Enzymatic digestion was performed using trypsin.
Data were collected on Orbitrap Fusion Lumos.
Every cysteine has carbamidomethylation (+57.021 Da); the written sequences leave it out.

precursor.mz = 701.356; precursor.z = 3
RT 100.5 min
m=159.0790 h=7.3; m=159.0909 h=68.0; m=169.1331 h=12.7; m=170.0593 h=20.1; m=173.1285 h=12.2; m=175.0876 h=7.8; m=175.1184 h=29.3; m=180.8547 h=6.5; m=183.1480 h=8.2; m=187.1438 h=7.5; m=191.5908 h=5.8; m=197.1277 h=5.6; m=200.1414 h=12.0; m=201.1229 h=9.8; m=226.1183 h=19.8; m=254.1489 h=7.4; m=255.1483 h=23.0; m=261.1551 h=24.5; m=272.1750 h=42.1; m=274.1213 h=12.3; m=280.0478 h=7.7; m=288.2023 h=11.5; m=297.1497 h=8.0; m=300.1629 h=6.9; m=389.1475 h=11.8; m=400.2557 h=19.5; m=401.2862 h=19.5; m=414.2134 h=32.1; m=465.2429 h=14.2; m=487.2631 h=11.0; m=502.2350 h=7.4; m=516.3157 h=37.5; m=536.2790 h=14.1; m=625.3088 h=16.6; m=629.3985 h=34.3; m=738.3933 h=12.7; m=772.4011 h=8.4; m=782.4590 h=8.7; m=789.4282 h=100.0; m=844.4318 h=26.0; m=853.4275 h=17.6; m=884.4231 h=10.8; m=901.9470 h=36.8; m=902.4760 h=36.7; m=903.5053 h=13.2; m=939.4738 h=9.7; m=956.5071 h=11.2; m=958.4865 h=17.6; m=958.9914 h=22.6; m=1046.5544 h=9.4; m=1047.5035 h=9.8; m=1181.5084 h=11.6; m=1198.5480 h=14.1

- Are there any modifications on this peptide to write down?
  No, none to report.

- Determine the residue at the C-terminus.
  K, that is, lysine.

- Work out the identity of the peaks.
  261.1551 → y2
465.2429 → y4
536.2790 → y5
884.4231 → y8
844.4318 → y14^2
901.9470 → y15^2
958.4865 → y16^2
272.1750 → a2
159.0909 → W immonium
958.9914 → y16^2 M+1

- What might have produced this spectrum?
  WLDGIRKWYYNAAGFNK - near certain, 99%

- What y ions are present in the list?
  y2, y4, y5, y8, y14, y15 and y16.

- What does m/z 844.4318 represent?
  The m/z 844.4318 peak is y14^2, meaning the last 14 residues (GIRKWYYNAAGFNK), charge 2+.